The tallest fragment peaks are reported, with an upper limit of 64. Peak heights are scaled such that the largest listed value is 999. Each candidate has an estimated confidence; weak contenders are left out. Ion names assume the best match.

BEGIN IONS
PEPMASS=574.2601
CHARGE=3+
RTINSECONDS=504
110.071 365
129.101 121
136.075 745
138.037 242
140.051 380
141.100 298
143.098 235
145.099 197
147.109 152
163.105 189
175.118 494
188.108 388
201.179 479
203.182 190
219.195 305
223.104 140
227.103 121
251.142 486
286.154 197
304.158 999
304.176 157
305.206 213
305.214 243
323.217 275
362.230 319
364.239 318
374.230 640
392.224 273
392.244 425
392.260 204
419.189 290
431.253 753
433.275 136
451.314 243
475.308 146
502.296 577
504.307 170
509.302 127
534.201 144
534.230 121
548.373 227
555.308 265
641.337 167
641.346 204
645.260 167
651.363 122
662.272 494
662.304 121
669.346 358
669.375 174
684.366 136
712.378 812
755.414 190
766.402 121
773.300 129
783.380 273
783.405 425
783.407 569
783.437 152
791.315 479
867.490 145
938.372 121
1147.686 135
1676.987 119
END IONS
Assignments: {"304.158": "y2", "136.075": "Imm-Y", "175.118": "y1", "662.272": "y5", "791.315": "y6", "783.405": "b4", "392.244": "b1", "669.346": "b3", "419.189": "y3", "555.308": "b2", "305.214": "whole tag", "641.346": "a3", "286.154": "y2-H2O", "645.260": "y5-NH3", "773.300": "y6-H2O", "938.372": "y7"}
Potential peptides: {"(itraq8)-SYNNFEQDDER": 0.99}
Mods: an iTRAQ 8-plex tag on the N-terminus
Precursor error: -3.4 ppm
Matched intensity: 32%
Backbone bonds with an ion: 9 of 10
Observed mass: 1719.758 Da

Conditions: Biological source: Arachis hypogaea. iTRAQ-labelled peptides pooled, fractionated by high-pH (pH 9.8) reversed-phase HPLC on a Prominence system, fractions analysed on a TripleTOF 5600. Enzymatic digestion was performed using trypsin. The mass spectrometer used for acquisition was TripleTOF 5600.